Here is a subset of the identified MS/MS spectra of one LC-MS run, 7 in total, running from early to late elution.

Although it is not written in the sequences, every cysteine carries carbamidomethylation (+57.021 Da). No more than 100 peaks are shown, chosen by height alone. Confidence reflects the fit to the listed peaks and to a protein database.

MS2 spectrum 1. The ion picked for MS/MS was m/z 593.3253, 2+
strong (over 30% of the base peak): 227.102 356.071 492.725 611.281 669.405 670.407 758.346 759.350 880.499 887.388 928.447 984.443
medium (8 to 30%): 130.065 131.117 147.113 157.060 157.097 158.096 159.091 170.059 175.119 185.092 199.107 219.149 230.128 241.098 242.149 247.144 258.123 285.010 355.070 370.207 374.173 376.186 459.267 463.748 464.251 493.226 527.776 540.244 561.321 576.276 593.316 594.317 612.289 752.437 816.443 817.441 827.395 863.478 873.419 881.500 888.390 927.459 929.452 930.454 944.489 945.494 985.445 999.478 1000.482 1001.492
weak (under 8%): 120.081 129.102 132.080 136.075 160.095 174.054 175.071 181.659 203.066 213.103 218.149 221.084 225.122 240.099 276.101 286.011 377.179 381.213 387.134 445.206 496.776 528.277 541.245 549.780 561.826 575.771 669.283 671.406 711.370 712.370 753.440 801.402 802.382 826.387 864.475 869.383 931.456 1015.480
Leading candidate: IQQM(ox)PLGINR
Confidence: 99%
Lower-ranked matches: n/a
Peaks accounted for: y1 175.119, y4 459.267, y6 669.405, y7 816.443, y8 944.489, b2 242.149, b3 370.207, y7-CH4SO 752.437, y8-CH4SO 880.499, y8-NH3 927.459, b2-NH3 225.122, prec-CH4SO++ 561.321, prec-CH4SO++ iso1 561.826, y6 iso1 670.407, y6 iso2 671.406, y7-CH4SO iso1 753.440, y7 iso1 817.441, y8-CH4SO iso1 881.500, y8 iso1 945.494
Looks chimeric with: SDPEFAYSDR (2+), giving b2 203.066, y3 377.179, y4 540.244, y5 611.281, y6 758.346, y7 887.388, y8 984.443

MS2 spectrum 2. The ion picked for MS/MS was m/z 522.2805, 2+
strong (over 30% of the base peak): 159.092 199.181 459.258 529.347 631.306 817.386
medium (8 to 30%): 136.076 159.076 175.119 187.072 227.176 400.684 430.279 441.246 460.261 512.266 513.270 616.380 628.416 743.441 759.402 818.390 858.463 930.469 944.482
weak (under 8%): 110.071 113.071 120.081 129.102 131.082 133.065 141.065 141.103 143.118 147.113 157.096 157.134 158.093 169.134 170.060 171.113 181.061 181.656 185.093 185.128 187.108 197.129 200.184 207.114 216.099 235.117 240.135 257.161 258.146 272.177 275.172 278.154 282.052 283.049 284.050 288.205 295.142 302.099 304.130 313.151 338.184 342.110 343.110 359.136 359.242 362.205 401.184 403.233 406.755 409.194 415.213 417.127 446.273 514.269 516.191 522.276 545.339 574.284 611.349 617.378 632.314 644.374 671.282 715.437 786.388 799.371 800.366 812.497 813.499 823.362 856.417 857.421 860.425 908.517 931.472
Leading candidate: ILWGDPSQK
Confidence: 99%
Lower-ranked matches: n/a
Peaks accounted for: y1 147.113, y2 275.172, y3 362.205, y4 459.258, y5 574.284, y6 631.306, y7 817.386, y7++ 409.194, y8 930.469, b2 227.176, y1-H2O 129.102, y2-H2O 257.161, y2-NH3 258.146, y4-H2O 441.246, y7-H2O 799.371, y7-NH3 800.366, y7-NH3++ 400.684, a2 199.181, internal PS-CO 157.096, internal PS 185.093, internal SQ 216.099, internal PSQ-H2O 295.142, internal PSQ 313.151, internal WGD 359.136, Imm-W 159.092, a2 iso1 200.184, y7-NH3++ iso1 401.184, y4 iso1 460.261, y6 iso1 632.314, y7 iso1 818.390, y8 iso1 931.472
Looks chimeric with: DADDVVAAIR (2+), giving y1 175.119, b2 187.072, y2 288.205, b3 302.099, y3 359.242, b4 417.127, y4 430.279, b5 516.191, y5 529.347, y6 628.416, y7 743.441

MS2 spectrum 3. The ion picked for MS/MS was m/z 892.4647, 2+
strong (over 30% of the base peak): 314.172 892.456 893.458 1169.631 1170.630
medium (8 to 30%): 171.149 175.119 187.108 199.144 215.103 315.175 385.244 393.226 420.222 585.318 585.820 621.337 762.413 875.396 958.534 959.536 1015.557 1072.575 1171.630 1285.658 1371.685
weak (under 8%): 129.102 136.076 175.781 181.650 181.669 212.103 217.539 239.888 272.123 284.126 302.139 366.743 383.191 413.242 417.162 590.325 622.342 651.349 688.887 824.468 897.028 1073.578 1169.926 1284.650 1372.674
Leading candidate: VVDVSDPGGPVTAAVSTGR
Confidence: 99%
Lower-ranked matches: n/a
Peaks accounted for: y1 175.119, y4 420.222, y6 590.325, y8 762.413, y10 958.534, y11 1015.557, y12 1072.575, y13 1169.631, y13++ 585.318, y14 1284.650, y15 1371.685, b2 199.144, b3 314.172, b4 413.242, a2 171.149, a4 385.244, internal VS 187.108, internal PGG 212.103, internal VD 215.103, internal DVSD 417.162, b3 iso1 315.175, y13++ iso1 585.820, y10 iso1 959.536, y12 iso1 1073.578, y13 iso1 1170.630, y13 iso2 1171.630, y14 iso1 1285.658

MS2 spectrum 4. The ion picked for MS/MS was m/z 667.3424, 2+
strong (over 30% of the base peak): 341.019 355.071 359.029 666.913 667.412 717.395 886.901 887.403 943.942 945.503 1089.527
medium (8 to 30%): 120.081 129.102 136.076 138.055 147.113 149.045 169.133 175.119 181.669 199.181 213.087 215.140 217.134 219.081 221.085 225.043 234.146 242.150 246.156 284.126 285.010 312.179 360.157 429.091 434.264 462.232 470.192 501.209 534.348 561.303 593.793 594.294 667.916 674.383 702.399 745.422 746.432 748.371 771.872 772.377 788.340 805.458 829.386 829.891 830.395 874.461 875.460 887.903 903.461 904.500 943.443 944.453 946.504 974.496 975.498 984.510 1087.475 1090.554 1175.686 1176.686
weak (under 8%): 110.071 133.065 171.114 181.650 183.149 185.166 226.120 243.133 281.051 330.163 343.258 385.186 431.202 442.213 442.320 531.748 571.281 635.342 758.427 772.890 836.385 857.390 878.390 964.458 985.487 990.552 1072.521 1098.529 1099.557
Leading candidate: GLAM(ox)AEALVSEAR
Confidence: 90%
Lower-ranked matches: n/a
Peaks accounted for: y1 175.119, y2 246.156, y4 462.232, y5 561.303, y6 674.383, y7 745.422, y8 874.461, y9 945.503, b2 171.114, b3 242.150, b5-H2O 442.213, prec-CH4SO++ 635.342, y7 iso1 746.432, y8 iso1 875.460, y9 iso1 946.504
Looks chimeric with: FPDAGEPWTVSK (2+), giving y1 147.113, y2 234.146, b3 360.157, y4 434.264, y6 717.395, y8 903.461, y9 974.496, y10 1089.527

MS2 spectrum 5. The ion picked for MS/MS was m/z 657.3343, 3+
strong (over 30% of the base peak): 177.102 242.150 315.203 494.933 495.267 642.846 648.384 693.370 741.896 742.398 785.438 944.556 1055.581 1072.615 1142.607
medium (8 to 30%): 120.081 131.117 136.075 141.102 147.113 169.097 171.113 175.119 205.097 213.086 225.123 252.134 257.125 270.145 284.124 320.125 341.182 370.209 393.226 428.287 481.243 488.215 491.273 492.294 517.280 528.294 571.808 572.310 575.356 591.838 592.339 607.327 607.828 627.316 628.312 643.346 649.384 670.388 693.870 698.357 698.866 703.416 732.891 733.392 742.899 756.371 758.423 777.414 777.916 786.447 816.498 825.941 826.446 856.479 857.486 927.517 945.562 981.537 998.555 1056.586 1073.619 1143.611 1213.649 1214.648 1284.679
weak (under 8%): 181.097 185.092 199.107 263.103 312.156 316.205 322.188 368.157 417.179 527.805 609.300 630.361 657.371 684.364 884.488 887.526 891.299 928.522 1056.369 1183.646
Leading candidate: GFDPAPTAASGAAAHGVAVFR
Confidence: 99%
Lower-ranked matches: n/a
Peaks accounted for: y1 175.119, y2 322.188, y4 492.294, y6 648.384, y7 785.438, y7++ 393.226, y8 856.479, y9 927.517, y10 998.555, y11 1055.581, y11++ 528.294, y12 1142.607, y12++ 571.808, y13 1213.649, y13++ 607.327, y14 1284.679, y14++ 642.846, y15++ 693.370, y16++ 741.896, y17++ 777.414, y18++ 825.941, b2 205.097, b3 320.125, b4 417.179, b5 488.215, y10-NH3 981.537, y10-NH3++ 491.273, y15-H2O++ 684.364, y16-H2O++ 732.891, a2 177.102, internal PA-CO 141.102, internal PA 169.097, internal VA 171.113, internal PT-H2O 181.097, internal DP-CO 185.092, internal PT 199.107, internal DP 213.086, internal APT-H2O 252.134, internal FD 263.103, internal APT 270.145, internal DPA 284.124, internal APTA 341.182, Imm-F 120.081, y12++ iso1 572.310, y13++ iso1 607.828, y14++ iso1 643.346, y6 iso1 649.384, y15++ iso1 693.870, y16-H2O++ iso1 733.392, y16++ iso1 742.398, y16++ iso2 742.899, y17++ iso1 777.916, y7 iso1 786.447, y18++ iso1 826.446, y8 iso1 857.486, y9 iso1 928.522, y11 iso1 1056.586, y12 iso1 1143.611, y13 iso1 1214.648
Looks chimeric with: IQQGALQFIPAK (2+), giving y1 147.113, b2 242.150, y3 315.203, b3 370.209, y4 428.287, y5 575.356, y6 703.416, y7 816.498, y9 944.556, y10 1072.615

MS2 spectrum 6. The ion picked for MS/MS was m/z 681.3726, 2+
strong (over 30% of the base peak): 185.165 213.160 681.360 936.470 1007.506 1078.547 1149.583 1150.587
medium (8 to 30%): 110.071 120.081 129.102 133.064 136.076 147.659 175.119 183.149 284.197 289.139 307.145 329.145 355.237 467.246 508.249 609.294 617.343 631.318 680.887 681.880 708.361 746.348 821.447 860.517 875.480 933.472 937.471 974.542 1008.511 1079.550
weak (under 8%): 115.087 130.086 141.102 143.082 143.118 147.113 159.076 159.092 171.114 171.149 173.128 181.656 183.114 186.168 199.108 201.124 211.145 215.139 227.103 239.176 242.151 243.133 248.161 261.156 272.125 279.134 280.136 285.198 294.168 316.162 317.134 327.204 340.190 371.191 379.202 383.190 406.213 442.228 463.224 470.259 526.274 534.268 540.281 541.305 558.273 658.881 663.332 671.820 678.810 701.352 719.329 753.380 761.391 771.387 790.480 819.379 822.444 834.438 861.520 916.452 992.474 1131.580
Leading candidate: LVAAADLVTEMTK
Confidence: 99%
Lower-ranked matches: n/a
Peaks accounted for: y1 147.113, y2 248.161, y3 379.202, y4 508.249, y5 609.294, y6 708.361, y7 821.447, y8 936.470, y9 1007.506, y10 1078.547, y11 1149.583, b2 213.160, b3 284.197, b4 355.237, b6 541.305, y1-H2O 129.102, y1-NH3 130.086, y11-H2O 1131.580, a2 185.165, internal AA-CO 115.087, internal AA 143.082, internal VA-CO 143.118, internal VA 171.114, internal VT-CO 173.128, internal VT-H2O 183.114, internal VT 201.124, internal VAA 242.151, internal AAAD 329.145, internal AADL 371.191, a2 iso1 186.168, b3 iso1 285.198, y7 iso1 822.444, y8 iso1 937.471, y9 iso1 1008.511, y10 iso1 1079.550, y11 iso1 1150.587

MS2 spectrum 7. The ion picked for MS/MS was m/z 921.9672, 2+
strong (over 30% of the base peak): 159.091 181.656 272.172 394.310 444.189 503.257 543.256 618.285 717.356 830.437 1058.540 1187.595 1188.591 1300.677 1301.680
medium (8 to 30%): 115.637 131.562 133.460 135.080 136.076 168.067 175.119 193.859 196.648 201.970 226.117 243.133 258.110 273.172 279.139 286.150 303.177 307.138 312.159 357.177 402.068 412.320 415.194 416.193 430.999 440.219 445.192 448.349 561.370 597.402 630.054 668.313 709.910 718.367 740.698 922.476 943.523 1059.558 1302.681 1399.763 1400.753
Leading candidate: AGEWVLEDLLVDAEQR
Confidence: 99%
Lower-ranked matches: n/a
Peaks accounted for: y1 175.119, y2 303.177, y4 503.257, y5 618.285, y6 717.356, y7 830.437, y8 943.523, y9 1058.540, y10 1187.595, y11 1300.677, b3 258.110, b4 444.189, b5 543.256, y2-NH3 286.150, y3-NH3 415.194, a4 416.193, internal LE 243.133, Imm-W 159.091, b4 iso1 445.192, y10 iso1 1188.591, y11 iso1 1301.680, y11 iso2 1302.681

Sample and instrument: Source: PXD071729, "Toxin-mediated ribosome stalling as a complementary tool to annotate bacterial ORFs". The biological material was derived from Mycobacterium tuberculosis H37Rv. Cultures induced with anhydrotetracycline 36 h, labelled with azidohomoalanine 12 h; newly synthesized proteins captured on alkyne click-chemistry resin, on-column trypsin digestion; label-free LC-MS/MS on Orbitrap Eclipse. Cleavage enzyme: trypsin. The spectra were recorded on Orbitrap Eclipse.